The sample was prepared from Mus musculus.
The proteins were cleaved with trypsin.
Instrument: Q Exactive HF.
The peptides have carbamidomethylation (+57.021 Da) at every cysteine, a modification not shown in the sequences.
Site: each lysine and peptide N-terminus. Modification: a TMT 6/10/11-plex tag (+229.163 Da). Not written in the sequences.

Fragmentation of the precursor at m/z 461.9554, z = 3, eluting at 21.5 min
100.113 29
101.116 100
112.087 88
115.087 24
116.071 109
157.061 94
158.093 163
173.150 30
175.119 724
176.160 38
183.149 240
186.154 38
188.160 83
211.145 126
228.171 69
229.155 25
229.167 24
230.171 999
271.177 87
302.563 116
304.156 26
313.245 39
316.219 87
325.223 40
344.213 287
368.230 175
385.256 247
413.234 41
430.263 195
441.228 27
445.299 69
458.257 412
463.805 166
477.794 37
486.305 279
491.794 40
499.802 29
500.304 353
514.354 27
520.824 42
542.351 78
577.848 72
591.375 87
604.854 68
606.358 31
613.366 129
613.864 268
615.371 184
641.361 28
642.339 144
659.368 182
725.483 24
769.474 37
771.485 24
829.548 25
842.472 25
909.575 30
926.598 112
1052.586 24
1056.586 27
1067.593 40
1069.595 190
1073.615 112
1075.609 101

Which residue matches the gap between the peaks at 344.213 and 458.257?
The difference is 114.044, which corresponds to asparagine (N), residue mass 114.043.

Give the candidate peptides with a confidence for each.
NNPSKPLR
Confidence in the match: 99%
Runners-up: none

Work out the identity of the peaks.
175.119 y1 | 385.256 y3 | 829.548 y5 | 926.598 y6 | 463.805 y6²⁺ | 520.824 y7²⁺ | 344.213 b1 | 458.257 b2 | 642.339 b4 | 500.304 b5²⁺ | 158.093 y1-NH3 | 271.177 y2-NH3 | 368.230 y3-NH3 | 725.483 y4-NH3 | 909.575 y6-NH3 | 441.228 b2-NH3 | 491.794 b5-NH3²⁺ | 316.219 a1 | 430.263 a2 | 183.149 internal PL-CO | 211.145 internal PL | 445.299 internal SK | 542.351 internal PSK | 112.087 R-NH3 immonium | 230.171 tag ion

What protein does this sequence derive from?
WD repeat-containing protein 1 (Wdr1, O88342), residues 307 to 314.